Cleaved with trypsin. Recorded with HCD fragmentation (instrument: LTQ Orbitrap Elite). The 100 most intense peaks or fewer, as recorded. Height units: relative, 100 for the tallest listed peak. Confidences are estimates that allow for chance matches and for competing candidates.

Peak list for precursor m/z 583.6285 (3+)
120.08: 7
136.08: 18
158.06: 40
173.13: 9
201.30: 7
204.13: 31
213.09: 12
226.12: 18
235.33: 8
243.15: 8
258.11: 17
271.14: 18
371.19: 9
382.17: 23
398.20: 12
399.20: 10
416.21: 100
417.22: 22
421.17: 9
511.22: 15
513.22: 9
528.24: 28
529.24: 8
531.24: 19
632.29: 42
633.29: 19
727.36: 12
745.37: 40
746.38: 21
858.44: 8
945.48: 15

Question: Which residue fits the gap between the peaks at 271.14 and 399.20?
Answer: The two peaks differ by 128.06; this matches glutamine (Q), residue mass 128.06.

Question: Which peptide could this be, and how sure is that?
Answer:
#1 (carb)-NIQEYLSILTDPDGK [90%]

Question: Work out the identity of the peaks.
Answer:
136.08	Y immonium
158.06	b1
204.13	y2
213.09	DP internal
243.15	a2
258.11	QE internal
271.14	b2
371.19	IQE internal
382.17	b3-17
398.20	y4-18
399.20	b3
416.21	y4
417.22	y4 isotope
511.22	b4-17
513.22	y5-18
528.24	b4
529.24	b4 isotope
531.24	y5
632.29	y6
633.29	y6 isotope
727.36	y7-18
745.37	y7
746.38	y7 isotope
858.44	y8
945.48	y9

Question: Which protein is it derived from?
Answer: Apolipoprotein B-100 (APOB, P04114), residues 4447 to 4461.

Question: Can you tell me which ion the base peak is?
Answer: Ion y4 is the peak at m/z 416.21: the last 4 residues (PDGK), charge 1+.